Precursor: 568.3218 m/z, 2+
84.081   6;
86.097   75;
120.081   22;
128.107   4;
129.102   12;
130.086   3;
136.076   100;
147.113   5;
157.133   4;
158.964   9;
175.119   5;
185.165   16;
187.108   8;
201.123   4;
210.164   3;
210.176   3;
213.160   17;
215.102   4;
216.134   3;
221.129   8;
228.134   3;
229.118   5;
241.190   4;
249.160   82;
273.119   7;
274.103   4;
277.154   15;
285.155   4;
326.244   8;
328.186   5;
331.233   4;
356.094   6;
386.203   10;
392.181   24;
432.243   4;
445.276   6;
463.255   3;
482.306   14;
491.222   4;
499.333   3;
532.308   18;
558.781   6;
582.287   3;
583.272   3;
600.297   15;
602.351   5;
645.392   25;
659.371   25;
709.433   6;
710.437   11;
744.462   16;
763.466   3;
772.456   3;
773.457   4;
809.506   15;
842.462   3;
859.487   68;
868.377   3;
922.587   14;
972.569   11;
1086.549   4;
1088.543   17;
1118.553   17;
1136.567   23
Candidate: YLDVLSNAIK (secure)
Mods: none
Formula: C52H86N12O16
Calculated mass: 1134.6285 Da
Error: +0.5 ppm
Share of listed intensity explained: 65%
Bond coverage: 8 of 9
Protein: Putative subtilase family protein (NCAV_0189, A0A2K5AP55)
Position in protein: 855-864
Protein's organism: Candidatus Nitrosocaldus
Observed mass: 1134.629 Da
Peptide ends: one end was not made by the enzyme
Order not fixed by the main ion series: A8-I9
What each peak is:
- y1, 147.113
- y3, 331.233
- y4, 445.276
- y5, 532.308
- y6, 645.392
- y7, 744.462
- y8, 859.487
- y9, 972.569
- b2, 277.154
- b3, 392.181
- y1-H2O, 129.102
- y1-NH3, 130.086
- y8-NH3, 842.462
- a2, 249.160
- int(VL-CO), 185.165
- int(DV-CO), 187.108
- int(LS), 201.123
- int(VL), 213.160
- int(DV), 215.102
- int(LD), 229.118
- int(SNA), 273.119
- int(LDV), 328.186
- int(LSNA), 386.203
- imm K-NH3, 84.081
- imm L/I, 86.097
- imm Y, 136.076

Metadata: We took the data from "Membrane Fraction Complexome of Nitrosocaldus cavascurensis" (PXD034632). This one is from Candidatus Nitrosocaldus cavascurensis. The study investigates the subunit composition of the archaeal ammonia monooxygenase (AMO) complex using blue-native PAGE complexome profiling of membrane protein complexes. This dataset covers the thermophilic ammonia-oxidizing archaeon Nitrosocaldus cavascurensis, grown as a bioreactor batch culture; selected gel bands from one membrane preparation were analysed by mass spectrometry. Conditions of this sample: material: cell membrane fraction; medium: freshwater medium with 1 mM ammonium chloride and 1 mM pyruvate; setting: bioreactor batch culture at 68 °C, pH 7.0; extract: n-dodecyl-beta-D-maltoside solubilized membrane proteins, blue-native PAGE gel bands. Digestion protease: trypsin. Instrument = Q Exactive HF. Processing: isotope clusters collapsed and converted to charge 1; other peaks left as measured.